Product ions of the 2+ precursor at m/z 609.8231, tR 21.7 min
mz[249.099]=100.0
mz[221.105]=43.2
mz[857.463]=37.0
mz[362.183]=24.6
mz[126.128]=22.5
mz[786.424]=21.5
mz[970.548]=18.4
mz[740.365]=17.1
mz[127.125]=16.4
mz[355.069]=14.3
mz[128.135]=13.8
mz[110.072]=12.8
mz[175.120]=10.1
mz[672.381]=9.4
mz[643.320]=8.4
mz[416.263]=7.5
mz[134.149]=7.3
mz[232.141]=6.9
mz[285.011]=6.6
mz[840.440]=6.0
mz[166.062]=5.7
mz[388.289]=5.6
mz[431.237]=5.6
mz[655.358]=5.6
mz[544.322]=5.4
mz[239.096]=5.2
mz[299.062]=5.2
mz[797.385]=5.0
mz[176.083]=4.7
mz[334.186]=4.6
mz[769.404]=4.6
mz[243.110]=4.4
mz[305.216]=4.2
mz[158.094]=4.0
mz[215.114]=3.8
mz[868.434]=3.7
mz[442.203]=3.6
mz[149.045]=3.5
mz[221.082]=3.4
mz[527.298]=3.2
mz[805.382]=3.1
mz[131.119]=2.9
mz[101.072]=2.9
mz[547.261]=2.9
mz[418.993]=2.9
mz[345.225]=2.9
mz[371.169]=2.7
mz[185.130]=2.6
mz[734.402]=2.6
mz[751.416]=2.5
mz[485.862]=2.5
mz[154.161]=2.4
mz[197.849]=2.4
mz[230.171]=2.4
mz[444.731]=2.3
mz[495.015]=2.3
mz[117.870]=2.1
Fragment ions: 175.120 is y1; 232.141 is y2; 345.225 is y3; 416.263 is y4; 544.322 is y5; 672.381 is y6; 786.424 is y7; 857.463 is y8; 970.548 is y9; 249.099 is b2; 362.183 is b3; 547.261 is b5; 158.094 is y1-NH3; 215.114 is y2-NH3; 527.298 is y5-NH3; 655.358 is y6-NH3; 769.404 is y7-NH3; 840.440 is y8-NH3; 221.105 is a2; 334.186 is a3; 185.130 is internal LA; 243.110 is internal NQ; 371.169 is internal NQQ; 442.203 is internal ANQQ; 101.072 is Q immonium; 110.072 is H immonium
First choice: Q[Ammonia-loss]HLANQQALGR, 75%; or other, 25%
Precursor neutral mass: 1217.632 Da

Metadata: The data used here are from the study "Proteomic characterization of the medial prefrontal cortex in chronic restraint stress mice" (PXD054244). Material from Mus musculus was analysed. Sample conditions: material: medial prefrontal cortex. Digest: trypsin. Mass spectrometer used: Orbitrap Fusion Lumos.